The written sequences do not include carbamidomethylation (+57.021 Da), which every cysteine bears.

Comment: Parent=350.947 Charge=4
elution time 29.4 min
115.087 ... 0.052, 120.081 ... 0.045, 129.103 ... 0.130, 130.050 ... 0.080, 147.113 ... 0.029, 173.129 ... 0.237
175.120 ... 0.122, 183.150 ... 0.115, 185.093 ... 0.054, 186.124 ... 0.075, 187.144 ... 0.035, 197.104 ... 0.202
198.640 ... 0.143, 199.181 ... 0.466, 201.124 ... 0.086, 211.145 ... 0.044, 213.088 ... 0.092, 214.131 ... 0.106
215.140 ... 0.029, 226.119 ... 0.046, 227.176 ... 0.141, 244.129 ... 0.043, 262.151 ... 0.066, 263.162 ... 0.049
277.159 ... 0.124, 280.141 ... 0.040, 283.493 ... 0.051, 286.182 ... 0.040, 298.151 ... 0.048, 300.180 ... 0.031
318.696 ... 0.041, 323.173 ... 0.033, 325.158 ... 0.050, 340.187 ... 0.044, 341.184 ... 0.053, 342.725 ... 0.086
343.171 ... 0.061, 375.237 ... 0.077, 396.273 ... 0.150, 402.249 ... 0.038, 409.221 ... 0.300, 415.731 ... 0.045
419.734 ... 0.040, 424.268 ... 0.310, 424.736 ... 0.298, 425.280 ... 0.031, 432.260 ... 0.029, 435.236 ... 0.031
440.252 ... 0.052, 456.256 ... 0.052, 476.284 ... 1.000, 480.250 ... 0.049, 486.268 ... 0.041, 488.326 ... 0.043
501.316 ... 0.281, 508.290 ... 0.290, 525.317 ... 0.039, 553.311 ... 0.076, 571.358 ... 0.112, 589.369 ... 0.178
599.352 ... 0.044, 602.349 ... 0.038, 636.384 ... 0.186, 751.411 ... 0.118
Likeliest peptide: GRPLEPDKVFSR [secure]
Calculated monoisotopic mass: 1399.7572 Da
Share of listed intensity explained: 40%
Protein: Melanocortin-2 receptor accessory protein 2 (MRAP2, Q96G30)
Taxon: Homo sapiens
Precursor neutral mass: 1399.759 Da
Matched peaks: b4+ 424.27 | y3+ 409.22 | y7++ 424.74 | y4+ 508.29 | b2-NH3+ 197.10 | y5+ 636.38 | a4+ 396.27 | b5++ 277.16 | y1+ 175.12 | y6+ 751.41 | b2+ 214.13 | int. KVF 375.24 | b5+ 553.31 | y2+ 262.15 | int. PDK 341.18 | int. PDKV 440.25 | y7+++ 283.49 | y8-H2O++ 480.25 | y7-H2O++ 415.73 | Imm-F 120.08 | int. PLE 340.19 | y5++ 318.70 | a5+ 525.32

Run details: organism=Homo sapiens. Ion dissociation was performed by HCD.